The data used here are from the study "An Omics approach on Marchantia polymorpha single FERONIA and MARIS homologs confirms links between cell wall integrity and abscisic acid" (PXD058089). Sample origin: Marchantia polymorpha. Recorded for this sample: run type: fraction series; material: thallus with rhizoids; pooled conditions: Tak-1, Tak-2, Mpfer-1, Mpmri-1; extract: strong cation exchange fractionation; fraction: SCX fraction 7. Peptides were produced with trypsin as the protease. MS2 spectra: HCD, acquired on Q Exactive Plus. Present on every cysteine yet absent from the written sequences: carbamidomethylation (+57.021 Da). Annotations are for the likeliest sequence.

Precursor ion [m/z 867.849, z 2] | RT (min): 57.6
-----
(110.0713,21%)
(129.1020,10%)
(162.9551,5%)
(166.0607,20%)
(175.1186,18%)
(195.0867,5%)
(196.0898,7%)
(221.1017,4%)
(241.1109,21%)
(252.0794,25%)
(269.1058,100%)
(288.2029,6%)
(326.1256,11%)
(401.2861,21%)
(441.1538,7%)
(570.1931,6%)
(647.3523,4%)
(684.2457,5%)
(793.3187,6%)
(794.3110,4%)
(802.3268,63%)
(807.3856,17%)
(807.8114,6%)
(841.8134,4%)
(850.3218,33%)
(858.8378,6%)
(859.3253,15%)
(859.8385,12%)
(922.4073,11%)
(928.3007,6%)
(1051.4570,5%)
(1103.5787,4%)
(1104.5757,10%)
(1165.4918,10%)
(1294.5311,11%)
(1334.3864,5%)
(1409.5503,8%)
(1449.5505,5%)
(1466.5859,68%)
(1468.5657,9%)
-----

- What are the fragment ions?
  immonium H (110.0713), y1 (175.1186), int. HG (195.0867), a2 (241.1109), b2 (269.1058), y2 (288.2029), b3 (326.1256), y3 (401.2861), b4 (441.1538), b5 (570.1931), y5 (647.3523), b6 (684.2457), y13-H2O++ (793.3187), y13++ (802.3268), y6 (807.3856), precursor-H2O++ (858.8378), precursor-NH3++ (859.3253), y7 (922.4073), b8 (928.3007), y8 (1051.4570), y9 (1165.4918), y10 (1294.5311), b11 (1334.3864), y11 (1409.5503), y12-NH3 (1449.5505), y12 (1466.5859)

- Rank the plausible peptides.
  MHGDENEDCMDLLR
Confidence: 99%

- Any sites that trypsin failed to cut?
  Count: 0.

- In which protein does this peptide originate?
  Thioredoxin domain-containing protein (AXG93_1976s1300, A0A176VDH3), residues 273 to 286 (other genes whose proteins hold it: 1).

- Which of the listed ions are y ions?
  y1, y2, y3, y5, y6, y7, y8, y9, y10, y11, y12 and y13.

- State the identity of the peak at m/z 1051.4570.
  It is y8 at m/z 1051.4570: the last 8 residues (EDCMDLLR), charge 1+.